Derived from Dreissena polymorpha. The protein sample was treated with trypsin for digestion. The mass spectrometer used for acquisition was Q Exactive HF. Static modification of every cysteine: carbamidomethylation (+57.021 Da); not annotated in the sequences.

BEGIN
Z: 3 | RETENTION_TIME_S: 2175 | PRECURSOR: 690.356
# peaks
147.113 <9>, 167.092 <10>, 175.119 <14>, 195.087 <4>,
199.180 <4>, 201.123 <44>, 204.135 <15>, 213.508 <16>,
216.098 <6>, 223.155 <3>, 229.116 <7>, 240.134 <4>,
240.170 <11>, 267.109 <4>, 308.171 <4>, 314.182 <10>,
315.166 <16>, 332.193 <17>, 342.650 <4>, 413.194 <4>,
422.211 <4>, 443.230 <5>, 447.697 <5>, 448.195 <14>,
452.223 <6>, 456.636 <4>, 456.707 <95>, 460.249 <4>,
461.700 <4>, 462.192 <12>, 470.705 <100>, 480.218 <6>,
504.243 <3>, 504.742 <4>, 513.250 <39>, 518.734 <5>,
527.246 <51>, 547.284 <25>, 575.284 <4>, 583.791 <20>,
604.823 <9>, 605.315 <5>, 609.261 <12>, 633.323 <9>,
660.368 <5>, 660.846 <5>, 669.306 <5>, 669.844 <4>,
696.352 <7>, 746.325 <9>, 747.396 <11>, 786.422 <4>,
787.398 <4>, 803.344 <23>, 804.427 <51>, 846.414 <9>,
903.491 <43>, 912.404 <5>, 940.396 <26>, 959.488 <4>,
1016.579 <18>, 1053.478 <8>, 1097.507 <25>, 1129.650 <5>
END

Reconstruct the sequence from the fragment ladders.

The precursor is at m/z 690.356, its charge is 3+, and its neutral mass is 2068.046 Da.

y series, reading in from the C-terminus, initial value water plus a proton (19.018):
y1 147.113: +128.095 = K
y2 204.135: +57.022 = G
y3 332.193: +128.058 = Q
y4 460.249: +128.056 = Q
y5 547.284: +87.035 = S
y6 660.368: +113.084 = L/I
y7 747.396: +87.028 = S
y8 804.427: +57.031 = G
y9 903.491: +99.064 = V
y10 1016.579: +113.088 = L/I
y11 1129.650: +113.071 = L/I
Remaining mass between the last y ion and MH+: 939.40 = residues left unassigned

b series, read from the N-terminus, beginning at a proton (1.007):
b2 229.116: +228.109 = perhaps D + L/I, or E + V, or M + P (order unknown)
b4 480.218: +251.102 = perhaps H + N (order unknown)
b5 609.261: +129.043 = E
b6 746.325: +137.064 = H
b7 803.344: +57.019 = G
b8 940.396: +137.052 = H
b9 1053.478: +113.082 = L/I

These steps get as far as {228.109}{251.102}EHGHLLVGSLSQQGK, leaving the gaps open. Each L may be isoleucine.

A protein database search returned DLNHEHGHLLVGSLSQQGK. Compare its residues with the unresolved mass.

228.109 = DL (calculated 228.111)
251.102 = NH (calculated 251.102)
Whole peptide: calculated 2068.045 Da, measured 2068.046.

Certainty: 0.99
Matched peaks: y1 (147.11), y2 (204.14), y3 (332.19), y4 (460.25), y5 (547.28), y6 (660.37), y7 (747.40), y8 (804.43), y9 (903.49), y10 (1016.58), y11 (1129.65), b2 (229.12), b4 (480.22), b5 (609.26), b6 (746.33), b7 (803.34), b8 (940.40), b8²⁺ (470.71), b9 (1053.48), b9²⁺ (527.25), b10²⁺ (583.79), b11²⁺ (633.32), y3-H2O (314.18), y4-NH3 (443.23), y8-H2O (786.42), y8-NH3 (787.40), b8-H2O²⁺ (461.70), b8-NH3²⁺ (462.19), b9-NH3²⁺ (518.73), b10-NH3²⁺ (575.28), b13-H2O²⁺ (696.35), a2 (201.12), a3 (315.17), a4 (452.22), a8 (912.40), int(HG-CO) (167.09), int(HG) (195.09), int(SQ) (216.10), int(HE) (267.11), int(GHL) (308.17)